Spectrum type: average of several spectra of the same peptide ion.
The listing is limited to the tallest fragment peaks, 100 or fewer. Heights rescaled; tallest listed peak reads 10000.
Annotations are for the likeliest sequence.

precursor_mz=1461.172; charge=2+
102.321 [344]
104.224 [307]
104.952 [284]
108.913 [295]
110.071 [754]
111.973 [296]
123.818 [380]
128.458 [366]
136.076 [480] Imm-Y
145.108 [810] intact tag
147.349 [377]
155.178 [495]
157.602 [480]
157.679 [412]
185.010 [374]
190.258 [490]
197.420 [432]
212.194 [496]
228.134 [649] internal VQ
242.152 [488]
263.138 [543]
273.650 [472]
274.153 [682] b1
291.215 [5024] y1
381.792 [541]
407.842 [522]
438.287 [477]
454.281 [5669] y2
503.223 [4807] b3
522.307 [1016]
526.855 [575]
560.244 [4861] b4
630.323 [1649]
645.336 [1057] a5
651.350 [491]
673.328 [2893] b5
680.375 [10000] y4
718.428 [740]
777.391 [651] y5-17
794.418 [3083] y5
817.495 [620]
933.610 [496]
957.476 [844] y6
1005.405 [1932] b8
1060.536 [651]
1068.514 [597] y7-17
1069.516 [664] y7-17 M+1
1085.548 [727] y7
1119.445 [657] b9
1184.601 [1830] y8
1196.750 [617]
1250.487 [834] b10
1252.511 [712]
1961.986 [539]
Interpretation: [iTRAQ4plex]-ENDGIGC[Carbamidomethyl]DNMTC[Carbamidomethyl]LIVQYNPEYK[iTRAQ4plex]
Assignment confidence: 0.99
Modifications: an iTRAQ 4-plex tag on the N-terminus, carbamidomethylation on C7, carbamidomethylation on C12 and an iTRAQ 4-plex tag on K22
Chemical formula: C118[13C]6H193N31[15N]2O42S3
Calculated monoisotopic mass: 2920.3285 Da
Intensity explained: 73%
Backbone bonds with an ion: 14 of 21

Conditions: Sample origin: Plasmodium falciparum. Which fragmentation method? HCD.